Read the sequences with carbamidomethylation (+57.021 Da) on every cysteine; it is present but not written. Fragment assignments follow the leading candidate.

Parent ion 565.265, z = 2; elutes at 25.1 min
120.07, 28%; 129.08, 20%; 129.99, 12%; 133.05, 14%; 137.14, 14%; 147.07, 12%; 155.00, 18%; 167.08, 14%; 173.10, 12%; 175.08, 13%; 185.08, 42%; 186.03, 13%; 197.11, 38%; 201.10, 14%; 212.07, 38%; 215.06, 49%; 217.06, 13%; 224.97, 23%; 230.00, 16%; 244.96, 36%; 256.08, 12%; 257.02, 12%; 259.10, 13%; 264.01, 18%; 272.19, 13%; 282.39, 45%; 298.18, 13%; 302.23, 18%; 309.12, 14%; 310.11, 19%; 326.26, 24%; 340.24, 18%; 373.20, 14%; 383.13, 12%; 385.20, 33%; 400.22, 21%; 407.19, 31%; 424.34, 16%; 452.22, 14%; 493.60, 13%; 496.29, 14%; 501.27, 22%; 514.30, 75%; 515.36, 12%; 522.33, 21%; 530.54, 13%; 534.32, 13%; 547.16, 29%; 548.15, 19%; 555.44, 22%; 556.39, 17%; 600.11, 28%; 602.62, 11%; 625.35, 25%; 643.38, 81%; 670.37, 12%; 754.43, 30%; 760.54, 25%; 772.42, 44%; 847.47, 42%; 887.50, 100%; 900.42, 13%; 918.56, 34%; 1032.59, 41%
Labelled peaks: 185.08 is y1, 298.18 is y2, 385.20 is y3, 514.30 is y4, 643.38 is y5, 772.42 is y6, 887.50 is y7, 167.08 is y1-H2O, 496.29 is y4-H2O, 625.35 is y5-H2O, 754.43 is y6-H2O, 340.24 is b3-H2O, 215.06 is a2, 515.36 is y4 iso1
Sequence: ELDEEESIR(+10.01)
Conf.: 0.99
Calculated monoisotopic mass: 1128.5174 Da | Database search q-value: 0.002 | Organism: Homo sapiens | Measured neutral mass: 1128.515 Da

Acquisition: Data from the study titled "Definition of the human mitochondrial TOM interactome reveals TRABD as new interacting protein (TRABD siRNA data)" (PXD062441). The origin of the sample is Homo sapiens. The enzyme used for digestion was trypsin. The measurements used Orbitrap Ascend as the mass spectrometer and HCD for fragmentation. Fragment m/z values are accurate only to about 0.5.